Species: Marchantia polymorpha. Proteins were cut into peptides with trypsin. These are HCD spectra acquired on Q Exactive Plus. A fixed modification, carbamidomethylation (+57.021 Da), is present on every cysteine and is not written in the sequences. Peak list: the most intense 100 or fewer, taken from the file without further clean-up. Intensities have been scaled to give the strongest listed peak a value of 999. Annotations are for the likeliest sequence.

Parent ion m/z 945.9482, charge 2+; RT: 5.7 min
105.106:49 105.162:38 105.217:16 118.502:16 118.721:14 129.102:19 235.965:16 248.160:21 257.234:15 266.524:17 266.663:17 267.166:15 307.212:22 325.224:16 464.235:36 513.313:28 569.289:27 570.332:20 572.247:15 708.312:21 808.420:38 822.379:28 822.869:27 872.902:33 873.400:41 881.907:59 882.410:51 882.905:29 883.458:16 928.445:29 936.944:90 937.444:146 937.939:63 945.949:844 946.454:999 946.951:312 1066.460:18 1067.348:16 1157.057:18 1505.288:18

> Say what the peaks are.
y1-H2O 129.102
y2 248.160
b3-H2O 307.212
b3 325.224
y4 464.235
b5 569.289
y6 708.312
b15^2 822.379
b16^2 872.902
y16-NH3^2 873.400
y16^2 881.907
y16^2 M+1 882.410
y16^2 M+2 882.905
b8 883.458
precursor-H2O^2 936.944
precursor-NH3^2 937.444
precursor-NH3^2 M+1 937.939
precursor^2 945.949
precursor^2 M+1 946.454
precursor^2 M+2 946.951

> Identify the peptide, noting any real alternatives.
KPVEDGEKKGDEDSETK
Match confidence: confident
Also possible: none found

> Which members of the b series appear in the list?
b3, b5, b8, b15 and b16.